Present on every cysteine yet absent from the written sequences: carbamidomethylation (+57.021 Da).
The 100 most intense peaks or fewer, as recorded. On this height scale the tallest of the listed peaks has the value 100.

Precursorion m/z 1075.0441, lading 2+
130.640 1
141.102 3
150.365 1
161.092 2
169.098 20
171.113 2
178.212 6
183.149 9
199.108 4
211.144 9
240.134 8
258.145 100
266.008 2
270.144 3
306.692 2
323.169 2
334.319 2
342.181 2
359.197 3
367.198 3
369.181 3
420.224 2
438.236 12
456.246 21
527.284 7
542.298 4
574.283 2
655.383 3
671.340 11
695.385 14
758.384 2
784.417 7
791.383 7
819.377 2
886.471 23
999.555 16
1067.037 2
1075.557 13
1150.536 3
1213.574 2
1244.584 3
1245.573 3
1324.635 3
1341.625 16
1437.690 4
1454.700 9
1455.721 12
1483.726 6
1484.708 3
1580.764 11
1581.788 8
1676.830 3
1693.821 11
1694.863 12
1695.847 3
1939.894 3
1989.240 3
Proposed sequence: IPPFSLESKPDDGAPAAPTPAA (confident, 99%)
PTMs: none
Chemical formula: C97H149N23O32
Mass error: -0.1 ppm
Cleavages seen: 11 of 21
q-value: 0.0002
Taxon: Trichoplusia ni
Observed mass: 2148.074 Da
Order not fixed by the main ion series: I1-P2, P3-S5, S8-K9, P10-A14, P15-A16
Interpreted peaks:
258.145  y3
456.246  y5
169.098  int(AP)
999.555  b9
438.236  y5-H2O
1693.821  b17
671.340  int(PPFSLE)
211.144  b2
1454.700  b14
183.149  a2
240.134  y3-H2O
784.417  b7
527.284  y6
199.108  int(PT)
542.298  b5
1437.690  b14-NH3
141.102  int(AP-CO)
1676.830  b17-NH3
359.197  y4
655.383  b6
1150.536  y13
367.198  int(APTP)
270.144  int(APT)
342.181  int(PPF)
171.113  int(PT-CO)
161.092  y2

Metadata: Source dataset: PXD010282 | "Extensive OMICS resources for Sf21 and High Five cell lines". Species in the dataset: Spodoptera frugiperda and Trichoplusia ni. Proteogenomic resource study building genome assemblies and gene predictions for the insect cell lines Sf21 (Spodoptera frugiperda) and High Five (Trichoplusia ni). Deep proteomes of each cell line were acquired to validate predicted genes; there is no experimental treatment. The sample: strain: High Five; material: cells; extract: tryptic peptides, high pH reversed-phase prefractionated; method: MaxQuant Andromeda peak list, HCD FTMS. Digest: trypsin. The peak lists were processed by MaxQuant, which moves fragments of known charge to their 1+ m/z.